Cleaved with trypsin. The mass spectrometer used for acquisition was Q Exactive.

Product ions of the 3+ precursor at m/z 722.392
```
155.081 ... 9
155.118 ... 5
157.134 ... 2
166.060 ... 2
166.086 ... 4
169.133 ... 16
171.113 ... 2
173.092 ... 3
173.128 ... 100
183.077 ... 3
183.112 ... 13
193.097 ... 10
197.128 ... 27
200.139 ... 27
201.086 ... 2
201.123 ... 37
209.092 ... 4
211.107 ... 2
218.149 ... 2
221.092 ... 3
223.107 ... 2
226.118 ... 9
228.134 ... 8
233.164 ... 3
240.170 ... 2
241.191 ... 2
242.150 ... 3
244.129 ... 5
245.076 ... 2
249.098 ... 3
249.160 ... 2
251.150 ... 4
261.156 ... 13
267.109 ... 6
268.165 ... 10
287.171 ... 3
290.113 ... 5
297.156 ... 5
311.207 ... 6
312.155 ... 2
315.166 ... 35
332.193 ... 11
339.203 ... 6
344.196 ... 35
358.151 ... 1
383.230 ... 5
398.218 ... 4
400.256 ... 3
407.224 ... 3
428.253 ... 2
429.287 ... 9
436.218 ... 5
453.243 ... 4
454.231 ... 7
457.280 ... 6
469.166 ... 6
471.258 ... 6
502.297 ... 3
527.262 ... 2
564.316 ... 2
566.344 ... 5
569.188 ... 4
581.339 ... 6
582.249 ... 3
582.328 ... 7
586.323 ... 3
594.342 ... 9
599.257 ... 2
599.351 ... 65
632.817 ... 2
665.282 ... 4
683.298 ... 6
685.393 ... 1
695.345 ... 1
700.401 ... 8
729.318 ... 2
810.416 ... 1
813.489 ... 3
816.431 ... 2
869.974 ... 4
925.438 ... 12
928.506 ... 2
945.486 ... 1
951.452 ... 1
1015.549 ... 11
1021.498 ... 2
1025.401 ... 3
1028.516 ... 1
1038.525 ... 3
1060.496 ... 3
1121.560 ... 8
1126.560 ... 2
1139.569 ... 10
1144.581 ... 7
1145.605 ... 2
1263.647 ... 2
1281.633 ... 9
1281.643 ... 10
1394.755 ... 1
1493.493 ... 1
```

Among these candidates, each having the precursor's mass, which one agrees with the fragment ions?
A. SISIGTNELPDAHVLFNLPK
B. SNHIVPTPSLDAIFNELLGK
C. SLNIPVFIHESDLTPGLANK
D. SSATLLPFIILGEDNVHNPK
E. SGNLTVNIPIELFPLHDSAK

The answer is C. b and y ions matched in the spectrum: 1 for A, 0 for B, 13 for C, 1 for D and 1 for E.

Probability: 99%
Annotation:
mz,ion
155.08,PG internal
169.13,PV-CO internal
171.11,GL internal
173.13,a2
183.11,b2-H2O
197.13,PV internal
200.14,LN-CO internal
201.12,b2
228.13,LN internal
242.15,GLA internal
244.13,y2-NH3
249.10,HE-H2O internal
251.15,IH internal
261.16,y2
267.11,HE internal
268.17,PGL internal
287.17,a3
297.16,b3-H2O
315.17,b3
332.19,y3
339.20,PGLA internal
344.20,PVF internal
398.22,FIH internal
400.26,a4
428.25,b4
453.24,PGLAN internal
457.28,IPVF internal
469.17,HESD internal
502.30,y5
527.26,FIHE internal
582.33,y6-NH3
594.34,PVFIH internal
599.35,y6
632.82,y12-NH3 2+
700.40,y7
813.49,y8
928.51,y9
1015.55,y10
1126.56,y11-H2O
1144.58,y11
1263.65,y12-H2O
1281.64,y12